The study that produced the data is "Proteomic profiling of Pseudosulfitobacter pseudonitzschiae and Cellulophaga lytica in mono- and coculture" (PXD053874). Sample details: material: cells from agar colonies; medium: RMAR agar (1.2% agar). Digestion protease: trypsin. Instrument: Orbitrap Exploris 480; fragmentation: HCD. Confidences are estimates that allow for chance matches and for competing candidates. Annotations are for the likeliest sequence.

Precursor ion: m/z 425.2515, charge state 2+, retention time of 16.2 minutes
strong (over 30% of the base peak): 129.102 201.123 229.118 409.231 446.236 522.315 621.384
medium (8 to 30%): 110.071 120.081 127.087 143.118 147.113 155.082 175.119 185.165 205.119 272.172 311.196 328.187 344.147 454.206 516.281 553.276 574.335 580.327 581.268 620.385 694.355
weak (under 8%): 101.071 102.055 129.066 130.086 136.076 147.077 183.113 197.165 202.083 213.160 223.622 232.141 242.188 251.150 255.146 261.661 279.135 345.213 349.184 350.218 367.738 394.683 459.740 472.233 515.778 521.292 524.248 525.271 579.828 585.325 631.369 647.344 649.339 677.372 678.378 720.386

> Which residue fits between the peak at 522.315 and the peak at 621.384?
The two peaks differ by 99.069; this matches valine (V), residue mass 99.068.

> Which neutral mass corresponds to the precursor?
The expression (m/z − 1.00728) × 2 evaluates to 848.488 Da.

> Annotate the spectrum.
y1 +R = 175.119 | y2 +P = 272.172 | y3 +H = 409.231 | y4 +I = 522.315 | y4^2+ = 261.661 | y5 +V = 621.384 | y5^2+ = 311.196 | y6^2+ +L = 367.738 | b2 +DL = 229.118 | b3 +V = 328.187 | y2-NH3 = 255.146 | a2 = 201.123 | int LV-CO = 185.165 | int LV = 213.160 | int IH = 251.150 | int VIH = 350.218 | imm(H) = 110.071

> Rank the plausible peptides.
DLVIHPR [99%]
Likely co-fragmented peptide: LKIDDIKPSSR (3+, m/z 424.58): b2 = 242.188 | y3 = 349.184 | y4 = 446.236 | y5 = 574.335 | b5 = 585.325